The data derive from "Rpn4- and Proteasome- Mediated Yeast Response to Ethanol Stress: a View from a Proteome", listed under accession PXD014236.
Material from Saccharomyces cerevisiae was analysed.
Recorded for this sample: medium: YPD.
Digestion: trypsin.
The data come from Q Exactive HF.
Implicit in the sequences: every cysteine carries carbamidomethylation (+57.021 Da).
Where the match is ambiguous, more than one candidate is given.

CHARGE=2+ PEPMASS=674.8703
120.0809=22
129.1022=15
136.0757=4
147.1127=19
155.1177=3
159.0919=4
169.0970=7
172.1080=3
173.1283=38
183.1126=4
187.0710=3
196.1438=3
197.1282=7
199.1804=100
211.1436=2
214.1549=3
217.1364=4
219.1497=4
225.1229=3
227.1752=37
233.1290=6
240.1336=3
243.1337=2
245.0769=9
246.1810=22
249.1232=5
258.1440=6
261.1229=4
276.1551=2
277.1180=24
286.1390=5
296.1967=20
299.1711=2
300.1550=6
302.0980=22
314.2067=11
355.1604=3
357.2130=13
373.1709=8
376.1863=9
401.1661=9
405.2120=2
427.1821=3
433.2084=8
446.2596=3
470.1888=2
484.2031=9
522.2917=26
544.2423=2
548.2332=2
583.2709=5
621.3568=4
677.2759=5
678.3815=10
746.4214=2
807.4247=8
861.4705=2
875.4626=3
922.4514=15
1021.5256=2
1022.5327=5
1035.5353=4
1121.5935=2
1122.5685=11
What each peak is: {"147.1127": "y1 +K", "246.1810": "y2 +V", "522.2917": "y4 +FE", "621.3568": "y5 +V", "678.3815": "y6 +G", "807.4247": "y7 +E", "922.4514": "y8 +D", "1035.5353": "y9 +I", "1122.5685": "y10 +S", "227.1752": "b2 +LL", "314.2067": "b3 +S", "129.1022": "y1-H2O", "357.2130": "y3-H2O", "296.1967": "b3-H2O", "199.1804": "a2", "187.0710": "EG internal", "245.0769": "DE internal", "249.1232": "FE-CO internal", "277.1180": "FE internal", "286.1390": "EGV internal", "302.0980": "DEG internal", "376.1863": "VFE internal", "401.1661": "DEGV internal", "433.2084": "EGVF internal", "120.0809": "F immonium"}
First choice: LLSIDEGVFEVK
Confidence: 99%
Molecular formula: C62H101N13O20
Theoretical neutral mass: 1347.7286 Da
Mass error: -1.9 ppm
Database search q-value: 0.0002
Precursor neutral mass: 1347.726 Da
Stretches of unproven order: F9-E10